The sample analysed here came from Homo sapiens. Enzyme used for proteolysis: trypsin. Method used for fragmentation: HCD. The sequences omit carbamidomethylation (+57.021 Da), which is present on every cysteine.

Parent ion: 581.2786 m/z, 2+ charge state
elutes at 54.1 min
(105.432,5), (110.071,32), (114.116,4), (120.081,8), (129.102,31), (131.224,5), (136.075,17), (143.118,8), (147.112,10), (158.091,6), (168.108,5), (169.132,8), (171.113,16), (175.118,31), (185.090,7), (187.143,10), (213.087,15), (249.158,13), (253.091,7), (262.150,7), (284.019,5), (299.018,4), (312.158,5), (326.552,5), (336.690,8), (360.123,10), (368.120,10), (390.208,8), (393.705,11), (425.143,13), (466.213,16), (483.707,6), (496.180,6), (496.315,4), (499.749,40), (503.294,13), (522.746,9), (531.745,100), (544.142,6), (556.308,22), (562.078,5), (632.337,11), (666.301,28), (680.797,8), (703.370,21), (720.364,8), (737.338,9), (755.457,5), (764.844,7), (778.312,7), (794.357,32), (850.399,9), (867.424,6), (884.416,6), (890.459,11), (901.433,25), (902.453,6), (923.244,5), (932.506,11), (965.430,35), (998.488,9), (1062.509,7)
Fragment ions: y9^2+ at 531.745, y9-CH4SO^2+ at 499.749, y8 at 965.430, y1 at 175.118, y8-CH4SO at 901.433, y6 at 703.370, y4 at 503.294, y5 at 632.337, int(PDM[+15.9949]) at 360.123, y9-H2O^2+ at 522.746, y7 at 850.399, y9-CH4SO at 998.488, y3 at 390.208, a2 at 169.132, y2 at 262.150, y1-NH3 at 158.091, b3 at 312.158
Rank 1: VPDM[+15.9949]AEIQSR - 0.90
Modified residues: oxidation on M4; Error: -6.0 ppm; Explained intensity: 43%; Bond coverage: 9 of 9; Source protein: Patatin-like phospholipase domain-containing protein 6 (PNPLA6, Q8IY17); Measured neutral mass: 1160.543 Da; Stretches of unproven order: none